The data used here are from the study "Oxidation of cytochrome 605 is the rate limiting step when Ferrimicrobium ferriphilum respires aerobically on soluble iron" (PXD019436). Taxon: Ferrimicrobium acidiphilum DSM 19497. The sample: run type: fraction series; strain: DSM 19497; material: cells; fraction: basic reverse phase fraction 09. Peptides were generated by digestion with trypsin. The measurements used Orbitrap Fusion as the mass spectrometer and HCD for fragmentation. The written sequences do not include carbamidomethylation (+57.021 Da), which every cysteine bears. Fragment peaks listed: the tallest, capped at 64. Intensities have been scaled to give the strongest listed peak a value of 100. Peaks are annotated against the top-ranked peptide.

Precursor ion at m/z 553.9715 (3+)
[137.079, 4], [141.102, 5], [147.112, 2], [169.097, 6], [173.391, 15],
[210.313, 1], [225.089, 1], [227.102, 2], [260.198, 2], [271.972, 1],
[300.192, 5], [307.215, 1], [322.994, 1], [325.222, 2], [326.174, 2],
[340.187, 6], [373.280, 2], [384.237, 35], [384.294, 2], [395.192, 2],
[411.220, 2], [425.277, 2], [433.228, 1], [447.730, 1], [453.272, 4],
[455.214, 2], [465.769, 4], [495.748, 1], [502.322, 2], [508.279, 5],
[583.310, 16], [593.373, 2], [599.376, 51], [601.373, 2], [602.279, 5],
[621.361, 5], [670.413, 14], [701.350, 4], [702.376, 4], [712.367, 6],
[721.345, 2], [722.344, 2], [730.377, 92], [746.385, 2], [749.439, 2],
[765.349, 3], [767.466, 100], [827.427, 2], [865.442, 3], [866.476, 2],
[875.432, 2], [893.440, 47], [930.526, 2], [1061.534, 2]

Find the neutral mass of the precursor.
By the relation M = (m/z − 1.00728) × 3, M is 1658.893 Da.

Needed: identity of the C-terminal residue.
Lysine, i.e. K.

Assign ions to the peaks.
m/z 141.102: internal PA-CO
m/z 147.112: y1
m/z 169.097: internal PA
m/z 227.102: internal PE
m/z 260.198: y2
m/z 300.192: y5^2
m/z 307.215: b3-H2O
m/z 325.222: b3
m/z 326.174: internal PVE
m/z 340.187: internal PEL
m/z 373.280: y3
m/z 384.237: y7^2
m/z 395.192: internal PAPE
m/z 453.272: internal PELL
m/z 455.214: internal PVEE
m/z 465.769: y8^2
m/z 495.748: b8^2
m/z 502.322: y4
m/z 508.279: internal PAPEL
m/z 583.310: b5
m/z 599.376: y5
m/z 602.279: internal PVEEF
m/z 621.361: internal PAPELL
m/z 670.413: y6
m/z 712.367: b6-H2O
m/z 730.377: b6
m/z 765.349: internal PVEEFY
m/z 767.466: y7
m/z 865.442: a7
m/z 875.432: b7-H2O
m/z 893.440: b7
m/z 930.526: y8
m/z 1061.534: b9

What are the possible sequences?
KPVEEFYPAPELLK - confident, 99%

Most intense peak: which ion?
m/z 767.466 = y7; the last 7 residues (PAPELLK), charge 1+.

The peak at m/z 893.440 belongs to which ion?
The peak at m/z 893.440 belongs to b7, i.e. the first 7 residues (KPVEEFY), charge 1+.

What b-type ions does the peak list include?
b3, b5, b6, b7, b8 and b9.

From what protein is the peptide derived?
Histidinol-phosphatase (FEAC_18500, A0A0D8FTC4), residues 224 to 237.